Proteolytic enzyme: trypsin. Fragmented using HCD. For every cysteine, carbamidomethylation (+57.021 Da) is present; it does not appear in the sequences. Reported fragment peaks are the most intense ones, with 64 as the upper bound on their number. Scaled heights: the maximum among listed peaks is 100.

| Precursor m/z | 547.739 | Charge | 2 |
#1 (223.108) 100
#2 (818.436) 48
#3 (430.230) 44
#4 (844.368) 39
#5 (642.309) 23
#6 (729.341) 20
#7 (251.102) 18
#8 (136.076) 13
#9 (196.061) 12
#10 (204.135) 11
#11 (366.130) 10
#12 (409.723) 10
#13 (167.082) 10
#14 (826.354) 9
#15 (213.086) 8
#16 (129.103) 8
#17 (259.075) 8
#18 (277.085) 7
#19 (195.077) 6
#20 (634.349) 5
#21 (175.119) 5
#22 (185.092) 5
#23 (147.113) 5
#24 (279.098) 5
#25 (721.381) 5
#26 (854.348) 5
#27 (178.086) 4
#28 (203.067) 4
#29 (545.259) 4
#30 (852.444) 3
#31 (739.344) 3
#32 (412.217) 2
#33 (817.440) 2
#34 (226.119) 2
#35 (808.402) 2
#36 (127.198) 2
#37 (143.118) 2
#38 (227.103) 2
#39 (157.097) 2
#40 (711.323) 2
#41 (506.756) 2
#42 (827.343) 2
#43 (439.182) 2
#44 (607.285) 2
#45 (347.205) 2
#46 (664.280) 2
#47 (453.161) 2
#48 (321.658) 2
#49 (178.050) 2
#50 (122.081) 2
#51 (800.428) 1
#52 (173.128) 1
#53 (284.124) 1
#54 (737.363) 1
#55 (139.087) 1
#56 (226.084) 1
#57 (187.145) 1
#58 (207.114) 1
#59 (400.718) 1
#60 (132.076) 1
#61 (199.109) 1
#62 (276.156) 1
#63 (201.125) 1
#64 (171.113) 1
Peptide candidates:
- SYDSPDPEGK | 0.99
Mods: none; Elemental formula: C46H67N11O20; Calculated mass: 1093.4564 Da; Backbone bonds with an ion: 7 of 9; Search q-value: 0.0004; Precursor neutral mass: 1093.463 Da; Order not shown by the fragments: S1-Y2, P7-E8
Matched peaks:
223.108 a(2)
430.230 y(4)
844.368 y(8)
642.309 y(6)
729.341 y(7)
251.102 b(2)
136.076 Imm-Y
204.135 y(2)
366.130 b(3)
167.082 int(SP-H2O)
826.354 y(8)-H2O
213.086 int(PD)
129.103 y(1)-H2O
185.092 int(SP)
147.113 y(1)
279.098 int(YD)
203.067 int(DS)
545.259 y(5)
412.217 y(4)-H2O
227.103 int(PE)
157.097 int(SP-CO)
827.343 y(8)-NH3
439.182 int(PDPE)
453.161 b(4)
321.658 y(6)++
284.124 int(PEG)
199.109 int(PE-CO)